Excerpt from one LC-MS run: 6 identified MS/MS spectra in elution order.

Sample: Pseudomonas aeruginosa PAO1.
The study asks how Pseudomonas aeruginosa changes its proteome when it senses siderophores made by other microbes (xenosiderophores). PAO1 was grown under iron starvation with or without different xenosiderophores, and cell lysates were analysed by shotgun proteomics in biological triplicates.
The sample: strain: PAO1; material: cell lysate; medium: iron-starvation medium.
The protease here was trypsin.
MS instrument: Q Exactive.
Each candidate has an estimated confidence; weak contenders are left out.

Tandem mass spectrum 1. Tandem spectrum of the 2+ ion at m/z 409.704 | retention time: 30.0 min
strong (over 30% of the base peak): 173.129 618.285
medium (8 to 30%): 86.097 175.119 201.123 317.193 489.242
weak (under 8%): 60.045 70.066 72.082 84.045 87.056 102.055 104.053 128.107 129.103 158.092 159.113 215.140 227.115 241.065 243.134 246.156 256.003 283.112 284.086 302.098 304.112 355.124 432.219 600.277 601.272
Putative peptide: SLEGDAAR
Probability: 99%
Molecular formula: C32H55N11O14
From protein: Heme-transport protein, PhuT (phuT, Q9HV90)
Peak annotations: a2 = 173.129, y6 = 618.285, b2 = 201.123, y5 = 489.242, Imm-L/I = 86.097, y3 = 317.193, y1 = 175.119, y6-H2O = 600.277, y2 = 246.156, a1 = 60.045, Imm-E = 102.055, y4 = 432.219, LE-CO internal = 215.140, y1-NH3 = 158.092, LE internal = 243.134, EGD-H2O internal = 284.086, Imm-E-H2O = 84.045, EGD internal = 302.098

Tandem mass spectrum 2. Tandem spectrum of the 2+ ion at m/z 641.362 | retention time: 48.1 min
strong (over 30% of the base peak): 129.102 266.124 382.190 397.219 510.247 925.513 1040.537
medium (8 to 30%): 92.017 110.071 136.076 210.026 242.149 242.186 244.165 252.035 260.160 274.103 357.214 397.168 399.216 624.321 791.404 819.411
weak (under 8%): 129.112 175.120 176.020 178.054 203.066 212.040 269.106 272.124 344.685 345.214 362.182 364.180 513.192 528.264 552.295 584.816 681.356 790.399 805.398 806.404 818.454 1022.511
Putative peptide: LKDPNNALATPK
Probability: 90%
Molecular formula: C56H96N16O18
From protein: Methionine ABC transporter substrate-binding protein (PA3931, Q9HX85)
Peak annotations: y1-H2O = 129.102, y9 = 925.513, y10 = 1040.537, b3 = 357.214, y2 = 244.165, b2 = 242.186, y11^2 = 584.816, y3 = 345.214

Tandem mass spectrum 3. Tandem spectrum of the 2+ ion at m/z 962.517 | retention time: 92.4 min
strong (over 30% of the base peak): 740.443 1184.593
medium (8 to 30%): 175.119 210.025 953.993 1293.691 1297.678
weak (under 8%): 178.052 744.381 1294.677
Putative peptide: MLVMRPAQAADLPQVQR
Probability: 90%
Molecular formula: C82H142N26O23S2
From protein: Arginine N-succinyltransferase subunit alpha (astA, P80357)
Peak annotations: y6 = 740.443, b11 = 1184.593, y12 = 1293.691, b12 = 1297.678, y1 = 175.119

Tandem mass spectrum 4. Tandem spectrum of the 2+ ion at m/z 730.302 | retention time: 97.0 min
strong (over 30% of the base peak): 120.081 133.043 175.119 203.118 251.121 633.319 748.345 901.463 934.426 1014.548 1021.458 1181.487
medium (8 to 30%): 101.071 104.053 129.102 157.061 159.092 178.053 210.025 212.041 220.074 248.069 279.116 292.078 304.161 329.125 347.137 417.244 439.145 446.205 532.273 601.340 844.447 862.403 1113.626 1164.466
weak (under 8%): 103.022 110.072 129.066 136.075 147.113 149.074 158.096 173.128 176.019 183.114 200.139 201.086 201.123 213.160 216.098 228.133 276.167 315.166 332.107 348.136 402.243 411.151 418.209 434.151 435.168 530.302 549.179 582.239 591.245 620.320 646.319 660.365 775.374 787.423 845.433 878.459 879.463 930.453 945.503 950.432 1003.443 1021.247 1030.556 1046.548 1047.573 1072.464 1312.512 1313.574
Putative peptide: FMC[+57.0215]SWDTDIER
Probability: 99%
Molecular formula: C62H90N16O21S2
From protein: Low specificity L-threonine aldolase (ltaE, Q9HTF1)
Peak annotations: y9 = 1181.487, a2 = 251.121, y8 = 1021.458, y7 = 934.426, y6 = 748.345, y5 = 633.319, Imm-F = 120.081, Imm-C(cam) = 133.043, y1 = 175.119, y3 = 417.244, b2 = 279.116, b3 = 439.145, C[+57.0215]S internal = 248.069, C[+57.0215]S-CO internal = 220.074, y2 = 304.161, y4 = 532.273, Imm-M = 104.053, y9-NH3 = 1164.466, Imm-W = 159.092, MC[+57.0215] internal = 292.078, y9^2 = 591.245, C[+57.0215]SWD internal = 549.179, y8-H2O = 1003.443, DTD internal = 332.107, y9-H2O^2 = 582.239, a3 = 411.151, C[+57.0215]SW internal = 434.151
Probable co-eluting peptide: MSQVLGGWAQQVR/2 at m/z 730.38, with b3 = 347.137, y3 = 402.243, b4 = 446.205, y4 = 530.302, y5 = 601.340, y6 = 787.423, y7 = 844.447, y8 = 901.463, b9 = 930.453, y9 = 1014.548

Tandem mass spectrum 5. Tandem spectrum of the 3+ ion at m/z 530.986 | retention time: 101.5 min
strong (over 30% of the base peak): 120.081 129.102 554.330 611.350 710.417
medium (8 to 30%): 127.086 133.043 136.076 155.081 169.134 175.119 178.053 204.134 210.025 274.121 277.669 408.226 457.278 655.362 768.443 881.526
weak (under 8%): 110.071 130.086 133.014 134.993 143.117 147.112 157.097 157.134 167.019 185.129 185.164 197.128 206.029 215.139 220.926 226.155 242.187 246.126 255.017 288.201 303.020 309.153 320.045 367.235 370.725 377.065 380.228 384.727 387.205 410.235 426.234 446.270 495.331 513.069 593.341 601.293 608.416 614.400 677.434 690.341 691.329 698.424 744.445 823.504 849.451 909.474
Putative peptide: LKGPVLC[+57.0215]LVGPPGVGK
Probability: 99%
Molecular formula: C73H127N19O18S
Peak annotations: y7 = 611.350, y1-H2O = 129.102, y6 = 554.330, y8 = 710.417, b7 = 768.443, y5 = 457.278, PPGVG internal = 408.226, b8 = 881.526, y2 = 204.134, Imm-C(cam) = 133.043, y6^2 = 277.669, b7^2 = 384.727, b6 = 608.416, b2 = 242.187, y9 = 823.504, b5 = 495.331, LC[+57.0215]L internal = 387.205, y1-NH3 = 130.086, GPVL internal = 367.235, y1 = 147.112, GPPG internal = 309.153

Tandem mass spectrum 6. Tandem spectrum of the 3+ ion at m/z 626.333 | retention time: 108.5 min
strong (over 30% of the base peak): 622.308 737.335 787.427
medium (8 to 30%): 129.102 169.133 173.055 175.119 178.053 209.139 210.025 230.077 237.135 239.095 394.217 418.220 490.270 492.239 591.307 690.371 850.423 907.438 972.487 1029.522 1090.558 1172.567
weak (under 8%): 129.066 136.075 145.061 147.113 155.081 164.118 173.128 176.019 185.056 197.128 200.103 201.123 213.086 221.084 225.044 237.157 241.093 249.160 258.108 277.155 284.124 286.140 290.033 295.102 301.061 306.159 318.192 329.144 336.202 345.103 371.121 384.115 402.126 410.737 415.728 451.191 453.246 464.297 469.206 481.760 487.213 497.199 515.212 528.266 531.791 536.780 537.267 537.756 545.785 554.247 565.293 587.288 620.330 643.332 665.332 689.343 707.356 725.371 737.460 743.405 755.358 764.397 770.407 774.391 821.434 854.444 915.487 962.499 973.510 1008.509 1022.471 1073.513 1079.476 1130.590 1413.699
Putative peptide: HVVKPDATGGQPVVWMR
Probability: 99%
Molecular formula: C84H133N25O22S
Peak annotations: y6 = 787.427, y4 = 591.307, a2 = 209.139, b2 = 237.135, y9 = 1029.522, y6^2 = 394.217, y1 = 175.119, y3 = 492.239, y5 = 690.371, PV-CO internal = 169.133, b11 = 1090.558, PV internal = 197.128, b11-H2O^2 = 536.780, b3 = 336.202, b11^2 = 545.785, b10 = 962.499, y13 = 1413.699, b11-NH3^2 = 537.267, p-H2O^3 = 620.330, y13^2 = 707.356, b3-H2O = 318.192, b8-H2O^2 = 415.728, b9^2 = 453.246, PD internal = 213.086, y7 = 915.487, y6-NH3 = 770.407, b4 = 464.297, y2 = 306.159, PDA internal = 284.124, b10^2 = 481.760